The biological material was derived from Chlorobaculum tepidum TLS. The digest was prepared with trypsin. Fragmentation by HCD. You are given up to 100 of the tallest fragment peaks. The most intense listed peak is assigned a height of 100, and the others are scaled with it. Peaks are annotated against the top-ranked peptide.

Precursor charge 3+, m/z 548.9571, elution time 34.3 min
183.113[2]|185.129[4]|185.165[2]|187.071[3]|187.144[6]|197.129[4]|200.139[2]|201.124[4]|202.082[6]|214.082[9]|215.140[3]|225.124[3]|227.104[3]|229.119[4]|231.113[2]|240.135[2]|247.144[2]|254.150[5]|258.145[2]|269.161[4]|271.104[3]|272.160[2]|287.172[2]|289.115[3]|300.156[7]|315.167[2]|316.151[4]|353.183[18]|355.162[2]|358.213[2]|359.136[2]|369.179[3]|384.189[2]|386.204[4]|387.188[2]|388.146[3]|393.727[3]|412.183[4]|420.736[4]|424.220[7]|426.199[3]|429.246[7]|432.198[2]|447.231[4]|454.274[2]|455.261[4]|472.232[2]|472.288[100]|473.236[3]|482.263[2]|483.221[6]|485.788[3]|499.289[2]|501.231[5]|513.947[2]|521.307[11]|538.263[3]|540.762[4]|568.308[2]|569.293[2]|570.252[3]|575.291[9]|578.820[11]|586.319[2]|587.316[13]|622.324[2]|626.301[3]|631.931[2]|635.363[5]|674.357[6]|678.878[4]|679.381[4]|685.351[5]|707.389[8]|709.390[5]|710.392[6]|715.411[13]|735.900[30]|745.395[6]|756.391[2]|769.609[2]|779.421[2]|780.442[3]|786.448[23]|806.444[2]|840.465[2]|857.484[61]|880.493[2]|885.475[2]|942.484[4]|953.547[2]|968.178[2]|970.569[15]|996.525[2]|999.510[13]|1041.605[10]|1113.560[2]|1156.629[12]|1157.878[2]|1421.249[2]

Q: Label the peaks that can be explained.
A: 472.288 (y4+), 587.316 (y5+), 715.411 (y6+), 358.213 (y6++), 786.448 (y7+), 393.727 (y7++), 857.484 (y8+), 429.246 (y8++), 970.569 (y9+), 485.788 (y9++), 1041.605 (y10+), 521.307 (y10++), 1156.629 (y11+), 578.820 (y11++), 635.363 (y12++), 678.878 (y13++), 707.389 (y14++), 735.900 (y15++), 779.421 (y16++), 289.115 (b4+), 454.274 (y4-H2O+), 455.261 (y4-NH3+), 840.465 (y8-NH3+), 420.736 (y8-NH3++), 953.547 (y9-NH3+), 214.082 (b3-H2O+), 271.104 (b4-H2O+), 183.113 (int SL-H2O), 185.129 (int AI), 187.071 (int DA), 200.139 (int AK), 201.124 (int SL), 202.082 (int SGG), 229.119 (int LD), 240.135 (int GSL-H2O), 258.145 (int GSL), 300.156 (int LDA), 315.167 (int AKD), 316.151 (int SLD), 386.204 (int AAKD), 387.188 (int SLDA), 679.381 (y13++ 13C)

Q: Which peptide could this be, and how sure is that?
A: SSGGSLDAIAAKDPSLR
Est. probability: 99%